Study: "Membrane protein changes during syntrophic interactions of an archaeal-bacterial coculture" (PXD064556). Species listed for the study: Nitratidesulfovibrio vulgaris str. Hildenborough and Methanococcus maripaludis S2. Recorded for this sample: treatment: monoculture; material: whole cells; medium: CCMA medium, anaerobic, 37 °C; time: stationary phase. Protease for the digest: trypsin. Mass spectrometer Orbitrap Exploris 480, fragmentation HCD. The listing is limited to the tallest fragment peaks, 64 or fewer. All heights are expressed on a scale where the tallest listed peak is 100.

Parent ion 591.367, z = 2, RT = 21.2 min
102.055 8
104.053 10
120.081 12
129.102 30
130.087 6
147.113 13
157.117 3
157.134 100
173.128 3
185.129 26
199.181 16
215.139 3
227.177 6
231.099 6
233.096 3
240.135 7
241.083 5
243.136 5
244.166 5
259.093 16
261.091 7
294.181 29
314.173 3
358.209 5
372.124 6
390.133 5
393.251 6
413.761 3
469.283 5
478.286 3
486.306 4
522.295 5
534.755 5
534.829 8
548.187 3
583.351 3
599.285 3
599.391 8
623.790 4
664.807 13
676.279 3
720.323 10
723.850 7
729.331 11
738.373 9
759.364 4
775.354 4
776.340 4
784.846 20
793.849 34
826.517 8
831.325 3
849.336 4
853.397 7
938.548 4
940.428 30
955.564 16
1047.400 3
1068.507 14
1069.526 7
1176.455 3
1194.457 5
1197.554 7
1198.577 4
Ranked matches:
1. ILENLIKNPK: 99%
PTMs: none
Explained intensity: 24%
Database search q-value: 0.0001
From protein: HEAT repeat protein (MMP1033, Q6LYF8)
Organism: Methanococcus maripaludis
Observed mass: 1180.719 Da
Residues whose order the peaks leave open: N4-L5
Explained peaks:
  129.102 y1-H2O
  199.181 a2
  955.564 y8
  147.113 y1
  599.391 y5
  534.829 y9(2+)
  102.055 E immonium
  826.517 y7
  227.177 b2
  130.087 y1-NH3
  469.283 y4-NH3
  244.166 y2
  358.209 y3
  938.548 y8-NH3
  486.306 y4
  583.351 b5
  413.761 y7(2+)
  478.286 y8(2+)
Further peaks fit a co-eluting peptide: AIEEMEKSDSEEVFK/3 at m/z 590.94, with b2 185.129, y2 294.181, b3 314.173, y3 393.251, y4 522.295, y6 738.373, y7 853.397, y8 940.428